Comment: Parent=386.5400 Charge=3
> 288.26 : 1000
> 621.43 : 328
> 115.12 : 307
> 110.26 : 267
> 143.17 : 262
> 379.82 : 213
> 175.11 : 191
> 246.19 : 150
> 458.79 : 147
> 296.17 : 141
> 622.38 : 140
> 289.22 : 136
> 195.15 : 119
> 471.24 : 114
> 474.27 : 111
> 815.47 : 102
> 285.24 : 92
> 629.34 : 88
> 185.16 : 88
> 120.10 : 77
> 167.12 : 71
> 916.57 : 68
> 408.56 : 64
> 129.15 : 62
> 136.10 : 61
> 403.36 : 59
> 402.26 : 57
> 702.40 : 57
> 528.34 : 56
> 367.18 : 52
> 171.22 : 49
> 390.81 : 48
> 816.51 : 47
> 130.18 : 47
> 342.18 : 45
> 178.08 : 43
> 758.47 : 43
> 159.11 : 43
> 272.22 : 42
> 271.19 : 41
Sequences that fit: {"AAVTGHFADIR": "near certain, 99%"}
Mass error: -0.6 ppm; Observed mass: 1156.598 Da; Order not shown by the fragments: none
What each peak is: 288.26 (y2); 621.43 (y5); 115.12 (a2); 110.26 (H immonium); 143.17 (b2); 379.82 (y6^2+); 175.11 (y1); 458.79 (y8^2+); 622.38 (y5 M+1); 474.27 (y4); 815.47 (y7); 120.10 (F immonium); 916.57 (y8); 408.56 (y7^2+); 403.36 (y3); 816.51 (y7 M+1); 758.47 (y6); 271.19 (y2-NH3)

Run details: Enzyme used for proteolysis: trypsin. Instrument used: Orbitrap Fusion. Fragmentation used: HCD. Fragment masses are of low resolution, good to about 0.5 m/z.